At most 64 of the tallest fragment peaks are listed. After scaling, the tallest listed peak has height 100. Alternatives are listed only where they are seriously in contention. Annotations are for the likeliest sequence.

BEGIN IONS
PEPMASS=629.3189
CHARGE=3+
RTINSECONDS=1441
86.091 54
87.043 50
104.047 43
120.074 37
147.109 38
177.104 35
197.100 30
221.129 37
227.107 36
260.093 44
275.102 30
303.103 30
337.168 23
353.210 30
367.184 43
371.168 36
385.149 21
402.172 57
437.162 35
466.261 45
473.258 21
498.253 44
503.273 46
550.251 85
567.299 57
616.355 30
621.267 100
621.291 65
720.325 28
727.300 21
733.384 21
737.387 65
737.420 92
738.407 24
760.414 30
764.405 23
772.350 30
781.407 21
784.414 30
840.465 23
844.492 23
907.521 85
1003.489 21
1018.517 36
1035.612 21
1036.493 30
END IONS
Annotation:
m/z 466.261: y4
m/z 737.420: y7 +GLT
m/z 907.521: y9 +GL
m/z 437.162: b3 +[Carbamidomethyl]-TDY
m/z 550.251: b4 +L
m/z 621.291: b5 +A
m/z 1036.493: b9
Peptide matches: {"[Carbamidomethyl]-TDYLAVMQGLGLTVGYK": "40%"}
Precursor neutral mass: 1884.935 Da

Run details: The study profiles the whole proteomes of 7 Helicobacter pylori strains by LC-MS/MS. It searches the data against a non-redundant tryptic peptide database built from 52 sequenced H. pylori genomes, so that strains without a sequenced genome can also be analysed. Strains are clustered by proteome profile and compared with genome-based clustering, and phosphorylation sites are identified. Recorded for this sample: organism: Helicobacter pylori. Digestion of the proteins employed trypsin.